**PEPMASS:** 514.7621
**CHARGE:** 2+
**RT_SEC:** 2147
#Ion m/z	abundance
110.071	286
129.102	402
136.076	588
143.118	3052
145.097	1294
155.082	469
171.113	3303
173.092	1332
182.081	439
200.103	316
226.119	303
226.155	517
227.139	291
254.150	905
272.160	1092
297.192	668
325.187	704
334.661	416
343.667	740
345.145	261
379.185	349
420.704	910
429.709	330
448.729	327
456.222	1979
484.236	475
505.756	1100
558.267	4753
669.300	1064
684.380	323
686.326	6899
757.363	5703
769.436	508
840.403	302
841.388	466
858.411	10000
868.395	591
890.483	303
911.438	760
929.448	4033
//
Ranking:
1) VATAQGRYY | very strong
Modifications: none
Calculated mass: 1027.5087 Da
Precursor error: +0.9 ppm
Taxon: Homo sapiens
Assigned peaks:
ion	m/z
imm. Y	136.076
a2	143.118
int(AT-CO)	145.097
int(AT-H2O)	155.082
b2	171.113
int(AT)	173.092
y1	182.081
int(AQ)	200.103
b3-H2O	254.150
b3	272.160
b4-H2O	325.187
y5 2+	343.667
y2	345.145
y6 2+	379.185
y7-H2O 2+	420.704
y7 2+	429.709
y8-H2O 2+	456.222
p-H2O 2+	505.756
y4	558.267
y5-NH3	669.300
b7	684.380
y5	686.326
y6	757.363
y7-H2O	840.403
y7-NH3	841.388
y7	858.411
y8-H2O	911.438
y8	929.448

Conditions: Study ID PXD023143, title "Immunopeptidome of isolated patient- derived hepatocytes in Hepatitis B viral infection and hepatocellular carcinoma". The sample originates from Homo sapiens. Digestion enzyme: none used. Fragmentation was carried out by HCD, with Orbitrap Fusion Lumos as the instrument.